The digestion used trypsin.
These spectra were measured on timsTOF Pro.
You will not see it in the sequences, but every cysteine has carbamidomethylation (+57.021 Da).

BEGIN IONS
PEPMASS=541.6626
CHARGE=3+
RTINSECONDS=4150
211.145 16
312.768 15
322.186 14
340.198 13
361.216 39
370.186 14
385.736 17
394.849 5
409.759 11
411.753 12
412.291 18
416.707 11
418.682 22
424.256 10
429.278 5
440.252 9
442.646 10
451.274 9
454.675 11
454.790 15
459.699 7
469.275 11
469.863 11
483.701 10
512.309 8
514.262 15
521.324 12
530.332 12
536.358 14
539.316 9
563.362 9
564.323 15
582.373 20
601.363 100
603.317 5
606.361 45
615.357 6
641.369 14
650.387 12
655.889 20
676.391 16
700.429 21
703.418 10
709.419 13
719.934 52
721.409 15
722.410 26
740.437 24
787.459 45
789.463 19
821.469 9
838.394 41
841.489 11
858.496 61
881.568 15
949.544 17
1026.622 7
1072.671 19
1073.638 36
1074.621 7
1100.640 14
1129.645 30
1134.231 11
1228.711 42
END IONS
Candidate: AIPLVGTIASVATGKPK, 99%
Formula: C74H131N19O21
Calculated mass: 1621.9767 Da
Precursor error: -6.6 ppm
Matched intensity: 31%
Cleavages seen: 9 of 16
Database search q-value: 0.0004
Observed mass: 1621.966 Da
Order not fixed by the main ion series: A1-I2, P3-L4, G6-I8, G14-K17
Peak labels: [(429.278, "y4"), (530.332, "y5 +T"), (601.363, "y6 +A"), (700.429, "y7 +V"), (787.459, "y8 +S"), (858.496, "y9 +A"), (1129.645, "y12 +GTI"), (1228.711, "y13 +V"), (719.934, "y15^2 +PL"), (512.309, "y5-H2O")]